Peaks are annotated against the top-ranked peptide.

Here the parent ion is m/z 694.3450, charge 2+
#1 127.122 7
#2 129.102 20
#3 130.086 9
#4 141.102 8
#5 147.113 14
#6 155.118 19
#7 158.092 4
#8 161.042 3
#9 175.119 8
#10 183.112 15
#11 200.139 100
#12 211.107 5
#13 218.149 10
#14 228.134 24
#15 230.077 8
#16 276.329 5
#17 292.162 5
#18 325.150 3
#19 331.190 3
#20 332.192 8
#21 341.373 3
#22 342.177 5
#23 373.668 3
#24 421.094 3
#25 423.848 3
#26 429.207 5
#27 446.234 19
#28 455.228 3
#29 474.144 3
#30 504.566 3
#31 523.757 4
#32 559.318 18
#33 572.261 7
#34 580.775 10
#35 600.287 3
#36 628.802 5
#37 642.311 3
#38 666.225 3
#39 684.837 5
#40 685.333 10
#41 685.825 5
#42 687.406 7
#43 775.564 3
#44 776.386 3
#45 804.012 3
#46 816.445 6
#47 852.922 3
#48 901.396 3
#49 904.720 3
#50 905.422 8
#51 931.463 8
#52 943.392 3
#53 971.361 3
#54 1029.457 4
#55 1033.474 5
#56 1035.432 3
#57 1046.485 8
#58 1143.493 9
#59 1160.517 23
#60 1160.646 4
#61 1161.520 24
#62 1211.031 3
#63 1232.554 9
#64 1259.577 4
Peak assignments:
- y(1) +K, 147.113
- y(2) +A, 218.149
- y(3) +N, 332.192
- y(4) +N, 446.234
- y(5) +L, 559.318
- y(6) +K, 687.406
- y(9)(2+) +DDE, 523.757
- y(10)(2+) +N, 580.775
- b(2) +NL, 228.134
- b(3) +N, 342.177
- y(1)-H2O, 129.102
- y(1)-NH3, 130.086
- y(4)-NH3, 429.207
- y(10)-NH3(2+), 572.261
- y(11)-NH3(2+), 628.802
- b(2)-NH3, 211.107
- b(3)-NH3, 325.150
- a(2), 200.139
- p-H2O(2+), 685.333
- p-NH3(2+), 685.825
- int. ND, 230.077
- int. NDDE, 474.144
Shortlist:
1. NLNDDEKLNNAK	99%
Elemental formula: C56H94N18O23
Calculated mass: 1386.6739 Da
Precursor mass error: +1.1 ppm
From protein: Plastin-2 (LCP1, P13796)
Position in protein: 573-584
Taxon: Homo sapiens
Residues whose order the peaks leave open: N1-L2, D4-E6

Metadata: Taxon: Homo sapiens. Conditions of this sample: clinical group: histologically normal; time: adult; material: CD8+ T cells; extract: basic reversed-phase peptide fractionation; method: basic reversed-phase fractionation, LTQ Orbitrap Elite; fraction: 11. The method of fragmentation was HCD.